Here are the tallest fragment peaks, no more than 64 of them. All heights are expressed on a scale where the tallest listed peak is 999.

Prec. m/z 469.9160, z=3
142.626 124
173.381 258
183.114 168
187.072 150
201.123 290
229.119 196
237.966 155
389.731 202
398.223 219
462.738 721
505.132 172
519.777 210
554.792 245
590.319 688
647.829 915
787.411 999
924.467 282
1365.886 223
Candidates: {"LDAALHGGAQVEAR": 0.90}
Modified residues: none
Chemical formula: C59H98N20O20
Error: -0.3 ppm
Share of listed intensity explained: 72%
Bond coverage: 5 of 13
Species: Ferrimicrobium acidiphilum
Measured neutral mass: 1406.726 Da
Interpreted peaks: y8+ at 787.411, y13++ at 647.829, y9++ at 462.738, y12++ at 590.319, a2+ at 201.123, y9+ at 924.467, y11++ at 554.792, b2+ at 229.119, DA internal at 187.072

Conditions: The biological source of the sample is Ferrimicrobium acidiphilum DSM 19497. Sample conditions: strain: DSM 19497; material: cells. Protease used: trypsin. Note that the data were acquired on Orbitrap Fusion with HCD fragmentation.